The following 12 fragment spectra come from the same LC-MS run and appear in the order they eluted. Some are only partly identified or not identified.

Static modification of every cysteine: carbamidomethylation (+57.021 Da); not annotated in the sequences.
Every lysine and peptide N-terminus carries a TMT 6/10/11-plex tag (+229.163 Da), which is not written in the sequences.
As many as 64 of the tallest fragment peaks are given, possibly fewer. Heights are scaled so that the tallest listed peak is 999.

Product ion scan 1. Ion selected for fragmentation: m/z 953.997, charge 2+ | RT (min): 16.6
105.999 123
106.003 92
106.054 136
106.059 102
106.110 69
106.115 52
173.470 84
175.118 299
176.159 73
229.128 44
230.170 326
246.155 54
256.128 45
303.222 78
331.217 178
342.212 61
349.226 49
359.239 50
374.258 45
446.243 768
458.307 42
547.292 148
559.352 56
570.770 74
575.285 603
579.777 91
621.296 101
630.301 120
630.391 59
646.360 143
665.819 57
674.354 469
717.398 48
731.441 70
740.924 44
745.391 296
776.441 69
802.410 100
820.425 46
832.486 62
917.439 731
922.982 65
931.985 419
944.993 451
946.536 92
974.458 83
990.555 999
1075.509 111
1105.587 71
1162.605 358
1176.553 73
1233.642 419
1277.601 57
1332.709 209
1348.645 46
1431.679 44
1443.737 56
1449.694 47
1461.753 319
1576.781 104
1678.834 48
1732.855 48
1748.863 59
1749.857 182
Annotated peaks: 175.12 is y1, 229.13 is y2-NH3, 230.17 is intact tag, 246.16 is y2, 303.22 is a1, 331.22 is b1, 342.21 is y3-NH3, 359.24 is y3, 446.24 is b2, 458.31 is y4, 547.29 is a3, 559.35 is y5, 575.29 is b3, 630.39 is y6, 646.36 is a4, 674.35 is b4, 717.40 is a5, 731.44 is y7, 745.39 is b5, 802.41 is b6, 832.49 is y8, 917.44 is b7, 944.99 is precursor-H2O++, 974.46 is b8, 990.56 is y10, 1075.51 is b9, 1105.59 is y11, 1162.61 is y12, 1176.55 is b10, 1233.64 is y13, 1277.60 is b11, 1332.71 is y14, 1348.65 is b12, 1431.68 is b13-H2O, 1443.74 is y15-H2O, 1449.69 is b13, 1461.75 is y15, 1576.78 is y16
Hits:
#1 TN(+0.98)EVAGDGTTTATVLAR - very strong, 99%
Modifications: deamidation on N2; Matched intensity: 77%; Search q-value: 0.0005; Taxon: Chaetomium thermophilum; Precursor neutral mass: 1905.979 Da; Order not shown by the fragments: none

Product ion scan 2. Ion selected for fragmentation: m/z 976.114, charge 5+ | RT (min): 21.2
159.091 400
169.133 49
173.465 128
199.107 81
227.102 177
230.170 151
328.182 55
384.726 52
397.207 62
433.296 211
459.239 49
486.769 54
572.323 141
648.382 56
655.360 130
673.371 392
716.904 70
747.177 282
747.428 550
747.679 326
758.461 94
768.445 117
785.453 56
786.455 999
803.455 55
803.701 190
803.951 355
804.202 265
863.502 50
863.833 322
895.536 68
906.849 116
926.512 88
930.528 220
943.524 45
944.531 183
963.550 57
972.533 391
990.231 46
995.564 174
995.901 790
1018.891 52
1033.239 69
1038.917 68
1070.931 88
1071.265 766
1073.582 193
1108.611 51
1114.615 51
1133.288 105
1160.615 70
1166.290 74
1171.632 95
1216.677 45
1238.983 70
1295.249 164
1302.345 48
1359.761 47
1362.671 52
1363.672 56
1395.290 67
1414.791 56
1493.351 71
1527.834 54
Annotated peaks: 159.09 is W immonium, 199.11 is int. EP-CO, 227.10 is int. EP, 230.17 is intact tag, 397.21 is int. EPVA, 433.30 is y2, 459.24 is b2, 572.32 is b3, 655.36 is b4-H2O, 673.37 is b4, 716.90 is y9++, 758.46 is a5, 768.45 is b5-H2O, 786.46 is b5, 863.83 is y15+++, 895.54 is y10++, 906.85 is y16+++, 930.53 is y17+++, 963.55 is y18+++, 972.53 is b6, 995.90 is y19+++, 1038.92 is y20+++, 1071.27 is y21+++, 1073.58 is b7, 1133.29 is y23+++, 1160.62 is b8, 1171.63 is y24+++, 1238.98 is y26+++, 1295.25 is y15++, 1359.76 is y16++, 1362.67 is b10, 1363.67 is b10 isotope, 1395.29 is y17++, 1414.79 is y9-H2O, 1493.35 is y19++
Hits:
#1 DNLTLWTSSDN(+0.98)GEPEPVAEPSKEEKPAEEKTDGK isolated at M+2 - moderate, 80%
#2 DNLTLWTSSDNGEPEPVAEPSKEEKPAEEKTDGK isolated at M+3 - very weak, 10%
A deamidated peptide is hard to tell from a heavier isotope of the unmodified one.
Taxon: Chaetomium thermophilum; Precursor neutral mass: 4875.534 Da (M+2 peak)

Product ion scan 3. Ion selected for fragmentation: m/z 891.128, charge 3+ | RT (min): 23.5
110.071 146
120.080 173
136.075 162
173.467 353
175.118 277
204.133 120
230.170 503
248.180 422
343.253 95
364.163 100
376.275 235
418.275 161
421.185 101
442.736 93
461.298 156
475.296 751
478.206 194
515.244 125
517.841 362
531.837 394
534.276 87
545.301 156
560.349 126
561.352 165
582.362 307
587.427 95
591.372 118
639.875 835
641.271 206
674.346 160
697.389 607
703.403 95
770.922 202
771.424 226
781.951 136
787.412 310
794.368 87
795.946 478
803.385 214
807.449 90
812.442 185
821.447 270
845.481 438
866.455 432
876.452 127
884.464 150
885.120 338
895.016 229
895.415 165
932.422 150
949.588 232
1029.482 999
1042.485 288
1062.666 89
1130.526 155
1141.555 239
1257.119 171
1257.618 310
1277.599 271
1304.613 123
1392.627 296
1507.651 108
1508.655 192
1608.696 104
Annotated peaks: 120.08 is F immonium, 175.12 is y1, 230.17 is intact tag, 418.28 is b3++, 475.30 is b4++, 515.24 is y8++, 531.84 is b5++, 545.30 is y4, 582.36 is b6++, 587.43 is b1, 639.88 is b7++, 674.35 is y5, 697.39 is b8++, 770.92 is b9++, 771.42 is b9++ isotope, 803.39 is y6, 812.44 is b10-H2O++, 821.45 is b10++, 885.12 is precursor-NH3+++, 932.42 is y7, 949.59 is b4, 1029.48 is y8, 1062.67 is b5, 1130.53 is y9, 1277.60 is y10, 1392.63 is y11, 1507.65 is y12, 1508.66 is y12 isotope, 1608.70 is y13
Hits:
#1 KTFNITN(+0.98)DFTPEEEEQIR isolated at M+1 - strong, 90%
Modifications: deamidation on N7; Matched intensity: 55%; Taxon: Chaetomium thermophilum; Precursor neutral mass: 2670.362 Da (M+1 peak); Order not shown by the fragments: T2-F3, E15-I17

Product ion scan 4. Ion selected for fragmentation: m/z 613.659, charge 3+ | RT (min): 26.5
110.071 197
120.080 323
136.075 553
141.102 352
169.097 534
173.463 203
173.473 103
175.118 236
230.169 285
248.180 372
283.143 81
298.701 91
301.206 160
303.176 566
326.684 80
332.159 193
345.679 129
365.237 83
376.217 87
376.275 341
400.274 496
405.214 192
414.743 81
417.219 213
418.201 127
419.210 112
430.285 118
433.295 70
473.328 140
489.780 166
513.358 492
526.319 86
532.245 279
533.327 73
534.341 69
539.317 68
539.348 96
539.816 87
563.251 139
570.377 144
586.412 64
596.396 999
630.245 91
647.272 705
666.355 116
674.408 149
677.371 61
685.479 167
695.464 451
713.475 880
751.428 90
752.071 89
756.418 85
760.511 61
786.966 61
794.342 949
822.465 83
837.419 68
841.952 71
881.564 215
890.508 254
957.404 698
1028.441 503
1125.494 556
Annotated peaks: 120.08 is F immonium, 136.08 is Y immonium, 141.10 is int. PA-CO, 169.10 is int. PA, 175.12 is y1, 230.17 is intact tag, 301.21 is b1, 303.18 is y2, 332.16 is int. PAY, 400.27 is b2, 417.22 is y3, 513.36 is b3, 532.25 is y4, 563.25 is y9++, 596.40 is b4-H2O, 630.25 is y5-NH3, 647.27 is y5, 685.48 is a5, 695.46 is b5-H2O, 713.48 is b5, 794.34 is y6, 881.56 is b7, 957.40 is y7, 1028.44 is y8, 1125.49 is y9
Hits:
#1 AVITVPAYFN(+0.98)DNQR isolated at M+1 - moderate, 70%
#2 AVITVPAYFNDN(+0.98)QR isolated at M+1 - very weak, 15%
Taxon: Chaetomium thermophilum; Precursor neutral mass: 1837.955 Da (M+1 peak)

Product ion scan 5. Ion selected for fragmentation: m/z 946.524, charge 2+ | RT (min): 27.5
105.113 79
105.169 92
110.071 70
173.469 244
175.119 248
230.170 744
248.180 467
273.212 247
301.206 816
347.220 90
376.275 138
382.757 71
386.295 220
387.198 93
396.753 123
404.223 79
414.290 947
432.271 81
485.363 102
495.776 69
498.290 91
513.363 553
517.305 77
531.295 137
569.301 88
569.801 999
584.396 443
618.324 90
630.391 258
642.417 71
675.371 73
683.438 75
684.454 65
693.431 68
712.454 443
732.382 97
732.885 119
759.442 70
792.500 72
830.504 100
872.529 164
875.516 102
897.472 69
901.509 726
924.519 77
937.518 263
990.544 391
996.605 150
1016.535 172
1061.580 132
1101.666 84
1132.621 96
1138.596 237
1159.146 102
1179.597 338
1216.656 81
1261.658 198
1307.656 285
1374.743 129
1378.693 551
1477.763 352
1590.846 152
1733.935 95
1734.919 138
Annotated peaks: 175.12 is y1, 230.17 is intact tag, 273.21 is a1, 301.21 is b1, 386.30 is a2, 387.20 is y3-NH3, 404.22 is y3, 414.29 is b2, 485.36 is a3, 513.36 is b3, 517.31 is y4, 584.40 is b4, 630.39 is y5, 684.45 is a5, 712.45 is b5, 875.52 is b6, 901.51 is y8, 937.52 is precursor-NH3++, 990.54 is b7, 1016.54 is y9, 1061.58 is b8, 1132.62 is b9, 1179.60 is y10, 1261.66 is b10, 1307.66 is y11, 1374.74 is b11, 1378.69 is y12, 1477.76 is y13, 1590.85 is y14
Hits:
#1 AIVAQYDAAELITQR isolated at M+1 - very strong, 99%
Modifications: only the fixed ones; Matched intensity: 65%; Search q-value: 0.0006; Taxon: Chaetomium thermophilum; Precursor neutral mass: 1891.033 Da (M+1 peak); Order not shown by the fragments: T13-Q14

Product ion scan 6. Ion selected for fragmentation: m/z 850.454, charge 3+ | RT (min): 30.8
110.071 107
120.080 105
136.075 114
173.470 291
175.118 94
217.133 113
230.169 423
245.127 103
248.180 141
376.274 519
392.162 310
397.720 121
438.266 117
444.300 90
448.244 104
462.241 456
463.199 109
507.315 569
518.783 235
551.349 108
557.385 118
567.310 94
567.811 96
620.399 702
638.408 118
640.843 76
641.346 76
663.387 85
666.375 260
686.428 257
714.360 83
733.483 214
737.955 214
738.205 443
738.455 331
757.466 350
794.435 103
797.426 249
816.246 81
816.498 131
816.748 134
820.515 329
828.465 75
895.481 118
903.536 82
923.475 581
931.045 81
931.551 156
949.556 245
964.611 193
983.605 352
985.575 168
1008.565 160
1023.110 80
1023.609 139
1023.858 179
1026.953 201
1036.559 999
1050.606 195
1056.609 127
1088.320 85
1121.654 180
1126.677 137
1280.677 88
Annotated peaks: 110.07 is H immonium, 120.08 is F immonium, 217.13 is int. PF-CO, 230.17 is intact tag, 245.13 is int. PF, 376.27 is y1, 392.16 is int. PFM(+15.99), 397.72 is b5++, 438.27 is b2, 462.24 is b6++, 463.20 is int. PFM(+15.99)A, 507.32 is y2, 518.78 is b7++, 551.35 is b3, 567.31 is b8++, 567.81 is b8++ isotope, 620.40 is y3, 640.84 is b9++, 641.35 is b9++ isotope, 666.38 is b4, 714.36 is b10++, 733.48 is y4, 794.44 is b5, 820.52 is y5, 895.48 is a6, 923.48 is b6, 931.55 is y6-H2O, 949.56 is y6, 1008.57 is a7, 1036.56 is b7, 1050.61 is y7, 1280.68 is b9
Hits:
#1 AHIDQELPFM(+15.99)ATESILMK isolated at M+1 - very strong, 99%
Modifications: oxidation on M10; Matched intensity: 60%; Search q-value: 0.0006; Taxon: Chaetomium thermophilum; Precursor neutral mass: 2548.340 Da (M+1 peak); Order not shown by the fragments: A1-H2

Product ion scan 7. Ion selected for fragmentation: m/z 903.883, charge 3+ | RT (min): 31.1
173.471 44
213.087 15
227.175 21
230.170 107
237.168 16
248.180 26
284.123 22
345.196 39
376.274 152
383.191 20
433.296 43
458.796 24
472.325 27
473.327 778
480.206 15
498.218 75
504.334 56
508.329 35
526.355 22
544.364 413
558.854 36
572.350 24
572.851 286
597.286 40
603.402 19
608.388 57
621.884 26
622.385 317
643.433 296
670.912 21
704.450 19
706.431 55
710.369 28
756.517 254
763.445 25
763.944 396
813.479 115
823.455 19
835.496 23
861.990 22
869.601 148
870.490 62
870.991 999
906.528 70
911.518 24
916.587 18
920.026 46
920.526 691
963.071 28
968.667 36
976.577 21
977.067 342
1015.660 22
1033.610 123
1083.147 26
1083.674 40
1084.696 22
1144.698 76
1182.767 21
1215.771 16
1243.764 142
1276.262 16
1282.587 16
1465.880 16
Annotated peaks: 227.18 is int. IL, 230.17 is intact tag, 237.17 is y2++, 284.12 is int. PAD, 345.20 is b1, 376.27 is y1, 383.19 is int. VPAD, 458.80 is b4++, 473.33 is y2, 498.22 is int. PADVD, 508.33 is b5++, 526.36 is y3-H2O, 544.36 is y3, 572.85 is b6++, 597.29 is int. PADVDV, 622.39 is b7++, 643.43 is y4, 670.91 is b8++, 706.43 is b9++, 756.52 is y5, 763.94 is b10++, 813.48 is b11++, 861.99 is b12-H2O++, 869.60 is y6, 870.99 is b12++, 911.52 is b13-H2O++, 916.59 is b4, 920.53 is b13++, 968.67 is y7, 977.07 is b14++, 1015.66 is b5, 1033.61 is b15++, 1083.15 is b16++, 1144.70 is b6, 1182.77 is y9, 1215.77 is a7, 1243.76 is b7, 1465.88 is y12
Hits:
#1 DLTKVEVPADVDVILVAPK isolated at M+1 - very strong, 99%
Modifications: only the fixed ones; Matched intensity: 88%; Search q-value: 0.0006; Taxon: Chaetomium thermophilum; Precursor neutral mass: 2708.627 Da (M+1 peak); Order not shown by the fragments: L2-K4

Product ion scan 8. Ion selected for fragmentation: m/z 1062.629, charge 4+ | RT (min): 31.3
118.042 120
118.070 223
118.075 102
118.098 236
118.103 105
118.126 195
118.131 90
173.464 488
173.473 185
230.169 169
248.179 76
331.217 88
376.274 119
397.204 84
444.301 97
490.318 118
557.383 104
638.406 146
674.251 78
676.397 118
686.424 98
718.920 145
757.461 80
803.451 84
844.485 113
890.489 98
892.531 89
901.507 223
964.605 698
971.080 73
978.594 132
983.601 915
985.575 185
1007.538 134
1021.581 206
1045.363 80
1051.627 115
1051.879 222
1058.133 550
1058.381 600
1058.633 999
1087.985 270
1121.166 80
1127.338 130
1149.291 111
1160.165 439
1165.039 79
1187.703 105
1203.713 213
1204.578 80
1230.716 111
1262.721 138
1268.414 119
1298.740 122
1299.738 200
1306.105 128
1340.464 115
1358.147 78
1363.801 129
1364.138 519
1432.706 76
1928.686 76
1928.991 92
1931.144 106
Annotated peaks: 230.17 is intact tag, 331.22 is b1, 376.27 is y1, 444.30 is b2, 557.38 is b3, 638.41 is y3, 686.42 is b4, 757.46 is b5, 964.61 is y12++, 983.60 is y19+++, 985.58 is b7, 1058.13 is precursor-NH3++++, 1058.38 is precursor-NH3++++ isotope, 1058.63 is precursor-NH3++++ 2nd isotope, 1087.99 is y22+++, 1121.17 is y15++, 1160.17 is b17++, 1187.70 is y25+++, 1203.71 is b26+++, 1230.72 is y26+++, 1268.41 is y27+++, 1298.74 is b10, 1299.74 is b10 isotope, 1306.11 is y28+++
Hits:
#1 TLLEAIDAIEPPKRPTDKPLRLPLQDVYK isolated at M+1 - strong, 90%
Modifications: only the fixed ones; Matched intensity: 54%; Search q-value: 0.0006; Taxon: Chaetomium thermophilum; Precursor neutral mass: 4246.487 Da (M+1 peak); Order not shown by the fragments: I6-D7, A8-E10, P11-R14, P15-D17, K18-D26, V27-Y28

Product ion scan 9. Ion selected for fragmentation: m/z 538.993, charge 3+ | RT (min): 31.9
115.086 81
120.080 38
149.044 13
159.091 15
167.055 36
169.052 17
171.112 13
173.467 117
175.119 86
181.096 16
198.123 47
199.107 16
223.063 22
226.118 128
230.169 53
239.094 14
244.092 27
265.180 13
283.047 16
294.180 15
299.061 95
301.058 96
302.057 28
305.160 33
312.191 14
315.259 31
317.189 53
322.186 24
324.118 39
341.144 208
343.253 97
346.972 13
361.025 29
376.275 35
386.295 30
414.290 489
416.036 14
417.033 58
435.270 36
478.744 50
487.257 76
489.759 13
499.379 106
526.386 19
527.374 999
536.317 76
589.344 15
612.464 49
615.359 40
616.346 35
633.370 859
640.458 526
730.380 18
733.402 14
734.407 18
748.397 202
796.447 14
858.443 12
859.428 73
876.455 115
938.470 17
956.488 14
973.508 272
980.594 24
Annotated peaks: 120.08 is F immonium, 171.11 is int. PT-CO, 175.12 is y1, 181.10 is int. PT-H2O, 198.12 is int. PQ-CO, 199.11 is int. PT, 226.12 is int. PQ, 230.17 is intact tag, 244.09 is int. QD, 294.18 is int. PTL-H2O, 305.16 is y2-NH3, 312.19 is int. PTL, 315.26 is a1, 317.19 is y5++, 322.19 is y2, 341.14 is int. PQD, 343.25 is b1, 386.30 is a2, 414.29 is b2, 435.27 is y3, 478.74 is y8-NH3++, 487.26 is y8++, 499.38 is a3, 527.37 is b3, 536.32 is y4, 612.46 is a4, 615.36 is y5-H2O, 616.35 is y5-NH3, 633.37 is y5, 640.46 is b4, 730.38 is y6-H2O, 748.40 is y6, 858.44 is y7-H2O, 859.43 is y7-NH3, 876.46 is y7, 956.49 is y8-NH3, 973.51 is y8, 980.59 is b7
Hits:
#1 LAIIPQDPTLFR isolated at M+2 - very strong, 99%
Modifications: only the fixed ones; Matched intensity: 85%; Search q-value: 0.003; Taxon: Chaetomium thermophilum; Precursor neutral mass: 1613.957 Da (M+2 peak); Order not shown by the fragments: none

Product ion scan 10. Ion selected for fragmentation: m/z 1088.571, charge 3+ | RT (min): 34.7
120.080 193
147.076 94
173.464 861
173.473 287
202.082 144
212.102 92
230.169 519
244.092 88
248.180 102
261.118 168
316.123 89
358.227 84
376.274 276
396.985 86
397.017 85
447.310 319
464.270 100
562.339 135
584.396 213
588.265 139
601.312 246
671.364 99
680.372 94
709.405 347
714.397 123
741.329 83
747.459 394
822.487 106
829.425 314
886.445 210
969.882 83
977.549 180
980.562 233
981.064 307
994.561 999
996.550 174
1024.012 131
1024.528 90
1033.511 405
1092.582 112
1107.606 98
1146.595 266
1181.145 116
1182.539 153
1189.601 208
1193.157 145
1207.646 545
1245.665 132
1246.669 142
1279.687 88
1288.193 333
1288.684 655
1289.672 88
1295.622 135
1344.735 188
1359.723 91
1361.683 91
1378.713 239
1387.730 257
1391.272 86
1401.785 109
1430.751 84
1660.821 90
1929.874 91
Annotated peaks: 120.08 is F immonium, 147.08 is y1, 230.17 is intact tag, 244.09 is y2-NH3, 261.12 is y2, 358.23 is b1, 588.27 is int. PEFVD, 601.31 is b3, 714.40 is b4, 829.43 is b5, 886.45 is b6, 994.56 is b15++, 1033.51 is b7, 1107.61 is b17++, 1146.60 is b8, 1181.15 is b18++, 1245.67 is b9, 1246.67 is b9 isotope, 1279.69 is b20-NH3++, 1288.19 is b20++, 1288.68 is b20++ isotope, 1344.74 is b21++, 1430.75 is b12
Hits:
#1 QQDIDGFLVGGASLKPEFVDIIN(+0.98)SNQ - moderate, 75%
#2 QQDIDGFLVGGASLKPEFVDIINSNQ isolated at M+1 - very weak, 10%
A deamidated peptide is hard to tell from a heavier isotope of the unmodified one.
Taxon: Chaetomium thermophilum; Precursor neutral mass: 3262.691 Da

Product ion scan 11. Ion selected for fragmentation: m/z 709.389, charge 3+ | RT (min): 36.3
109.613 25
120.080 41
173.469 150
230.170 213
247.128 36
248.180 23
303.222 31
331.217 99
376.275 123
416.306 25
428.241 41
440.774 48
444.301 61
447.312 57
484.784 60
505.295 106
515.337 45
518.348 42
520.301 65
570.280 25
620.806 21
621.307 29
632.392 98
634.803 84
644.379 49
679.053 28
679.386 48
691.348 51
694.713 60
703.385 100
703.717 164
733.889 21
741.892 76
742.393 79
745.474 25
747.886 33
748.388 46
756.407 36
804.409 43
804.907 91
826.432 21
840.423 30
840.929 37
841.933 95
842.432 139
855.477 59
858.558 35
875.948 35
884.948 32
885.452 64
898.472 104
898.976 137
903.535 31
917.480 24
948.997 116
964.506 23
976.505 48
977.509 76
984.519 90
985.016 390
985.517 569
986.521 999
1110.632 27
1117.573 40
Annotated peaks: 230.17 is intact tag, 303.22 is a1, 331.22 is b1, 376.28 is y1, 416.31 is a2, 444.30 is b2, 447.31 is y2, 505.30 is y7++, 515.34 is b3, 518.35 is y3, 632.39 is y4, 644.38 is b4, 703.39 is precursor-H2O+++, 703.72 is precursor-NH3+++, 741.89 is y11++, 742.39 is y11++ isotope, 745.47 is y5, 804.41 is b5, 841.93 is y13++, 842.43 is y13++ isotope, 858.56 is y6, 898.47 is y14++, 898.98 is y14++ isotope, 1117.57 is b8
Hits:
#1 TIAECLAEELINAAK plus a sodium ion in place of a proton (+21.982 Da), site not determined - strong, 90%
Taxon: Chaetomium thermophilum; Precursor neutral mass: 2125.145 Da

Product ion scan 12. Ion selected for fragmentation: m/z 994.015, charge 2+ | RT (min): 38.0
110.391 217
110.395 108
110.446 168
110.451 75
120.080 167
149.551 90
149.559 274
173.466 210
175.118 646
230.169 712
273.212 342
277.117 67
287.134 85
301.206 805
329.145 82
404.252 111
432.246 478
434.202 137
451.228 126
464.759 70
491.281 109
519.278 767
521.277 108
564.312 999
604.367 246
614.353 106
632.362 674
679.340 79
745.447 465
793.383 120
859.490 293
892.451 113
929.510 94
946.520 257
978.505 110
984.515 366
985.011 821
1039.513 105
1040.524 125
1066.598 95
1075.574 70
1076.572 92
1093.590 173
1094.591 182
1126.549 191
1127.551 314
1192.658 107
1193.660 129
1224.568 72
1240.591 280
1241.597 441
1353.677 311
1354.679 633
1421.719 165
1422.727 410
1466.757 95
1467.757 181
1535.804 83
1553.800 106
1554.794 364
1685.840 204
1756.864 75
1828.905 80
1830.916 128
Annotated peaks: 120.08 is F immonium, 175.12 is y1, 230.17 is intact tag, 273.21 is a1, 277.12 is int. FE, 287.13 is y2-NH3, 301.21 is b1, 329.15 is int. VND, 404.25 is a2, 432.25 is b2, 434.20 is y3-NH3, 451.23 is y3, 491.28 is a3, 519.28 is b3, 564.31 is y4, 604.37 is a4, 614.35 is b4-H2O, 632.36 is b4, 679.34 is y5, 745.45 is b5, 793.38 is y6, 859.49 is b6, 892.45 is y7, 946.52 is b7, 984.52 is precursor-NH3++, 985.01 is precursor-NH3++ isotope, 1039.51 is y8, 1040.52 is y8 isotope, 1075.57 is b8-H2O, 1076.57 is b8-H2O isotope, 1093.59 is b8, 1094.59 is b8 isotope, 1126.55 is y9, 1127.55 is y9 isotope, 1192.66 is b9, 1193.66 is b9 isotope, 1240.59 is y10, 1241.60 is y10 isotope, 1353.68 is y11, 1354.68 is y11 isotope, 1421.72 is b11, 1422.73 is b11 isotope, 1466.76 is y12, 1467.76 is y12 isotope, 1553.80 is y13, 1554.79 is y13 isotope
Hits:
#1 AMSILNSFVNDIFER isolated at M+2 - strong, 90%
Modifications: only the fixed ones; Matched intensity: 86%; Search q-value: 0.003; Taxon: Chaetomium thermophilum; Precursor neutral mass: 1986.015 Da (M+2 peak); Order not shown by the fragments: F13-E14

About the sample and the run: In terms of species, the sample is from Thermochaetoides thermophila. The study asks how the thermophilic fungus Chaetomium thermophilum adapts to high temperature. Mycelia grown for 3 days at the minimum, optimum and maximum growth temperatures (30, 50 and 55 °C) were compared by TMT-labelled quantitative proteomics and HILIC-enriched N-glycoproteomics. The sample: strain: CGMCC 3.17990; material: mycelium; medium: CCM medium; time: 3 days growth; temperature: 30, 50 and 55 °C mixed in one TMT set; fraction: 5. The peptides come from proteins digested with trypsin. Fragmentation: HCD; instrument: Q Exactive Plus.